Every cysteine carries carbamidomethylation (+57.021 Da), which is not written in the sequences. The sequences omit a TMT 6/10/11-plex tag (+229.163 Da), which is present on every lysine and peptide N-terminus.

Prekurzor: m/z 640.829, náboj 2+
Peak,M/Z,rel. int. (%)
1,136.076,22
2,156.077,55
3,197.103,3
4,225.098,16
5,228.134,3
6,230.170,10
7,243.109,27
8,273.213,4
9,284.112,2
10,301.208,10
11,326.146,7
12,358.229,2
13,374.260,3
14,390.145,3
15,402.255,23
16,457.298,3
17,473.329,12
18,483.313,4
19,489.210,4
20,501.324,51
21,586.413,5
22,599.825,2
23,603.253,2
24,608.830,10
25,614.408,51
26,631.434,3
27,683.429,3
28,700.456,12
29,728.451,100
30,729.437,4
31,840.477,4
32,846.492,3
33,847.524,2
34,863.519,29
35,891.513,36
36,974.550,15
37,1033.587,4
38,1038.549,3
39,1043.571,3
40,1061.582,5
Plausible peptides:
1. ATVLNYM[+15.9949]SH - 99%
Mods: oxidation on M7; Molecular formula: C53[13C]4H90N13[15N]O17S; Theoretical neutral mass: 1279.6434 Da; Matched intensity: 93%; Bond coverage: 8 of 8; Protein match: Pregnancy zone protein (Pzp, Q61838); Order not fixed by the main ion series: none
Ions assigned:
156.077 y1
243.109 y2
390.145 y3
301.208 b1
402.255 b2
501.324 b3
614.408 b4
728.451 b5
891.513 b6
1038.549 b7
225.098 y2-H2O
326.146 y3-CH4SO
489.210 y4-CH4SO
603.253 y5-CH4SO
483.313 b3-H2O
974.550 b7-CH4SO
1061.582 b8-CH4SO
273.213 a1
374.260 a2
473.329 a3
586.413 a4
700.456 a5
863.519 a6
608.830 p-CH4SO++
228.134 int(LN)
136.076 Y immonium
230.170 tag ion

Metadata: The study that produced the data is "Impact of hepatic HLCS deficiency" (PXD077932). Sample source (organism): Mus musculus. Recorded for this sample: run type: fraction series; material: liver; genotype: Hlcs floxed; time: 24 h fasted; tmt mix: eGFP-injected control and iCre-injected Hlcs liver knockout; fraction: 2. Protease for the digest: trypsin. Data were collected with HCD fragmentation on Orbitrap Fusion Lumos.